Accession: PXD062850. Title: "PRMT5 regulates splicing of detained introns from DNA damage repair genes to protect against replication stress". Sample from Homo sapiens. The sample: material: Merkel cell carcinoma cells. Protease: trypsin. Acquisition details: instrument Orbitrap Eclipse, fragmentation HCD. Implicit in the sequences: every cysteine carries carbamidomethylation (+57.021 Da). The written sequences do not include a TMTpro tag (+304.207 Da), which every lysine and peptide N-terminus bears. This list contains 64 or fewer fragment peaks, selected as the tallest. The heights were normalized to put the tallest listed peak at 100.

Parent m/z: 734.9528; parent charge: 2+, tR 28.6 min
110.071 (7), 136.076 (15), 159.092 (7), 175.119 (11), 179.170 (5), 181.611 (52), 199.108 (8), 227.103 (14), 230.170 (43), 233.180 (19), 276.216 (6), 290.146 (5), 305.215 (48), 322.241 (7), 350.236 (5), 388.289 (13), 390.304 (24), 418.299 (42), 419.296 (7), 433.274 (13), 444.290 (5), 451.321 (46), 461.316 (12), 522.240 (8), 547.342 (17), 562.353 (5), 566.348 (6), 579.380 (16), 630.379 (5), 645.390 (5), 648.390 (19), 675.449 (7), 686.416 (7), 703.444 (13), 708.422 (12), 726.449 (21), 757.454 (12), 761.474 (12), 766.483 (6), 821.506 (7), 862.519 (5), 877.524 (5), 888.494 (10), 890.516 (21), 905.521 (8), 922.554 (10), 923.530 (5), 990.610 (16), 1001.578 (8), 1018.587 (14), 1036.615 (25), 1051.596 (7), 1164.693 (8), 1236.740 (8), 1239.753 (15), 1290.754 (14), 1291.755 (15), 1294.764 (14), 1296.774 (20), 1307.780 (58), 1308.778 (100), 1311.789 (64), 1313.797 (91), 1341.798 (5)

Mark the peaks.
451.321: y1+
579.380: y2+
708.422: y3+
821.506: y4+
922.554: y5+
1051.596: y6+
418.299: b1+
547.342: b2+
648.390: b3+
761.474: b4+
890.516: b5+
562.353: y2-NH3+
905.521: y5-NH3+
630.379: b3-H2O+
390.304: a1+
862.519: a5+
305.215: whole tag

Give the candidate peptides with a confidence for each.
1. IETLEQK - high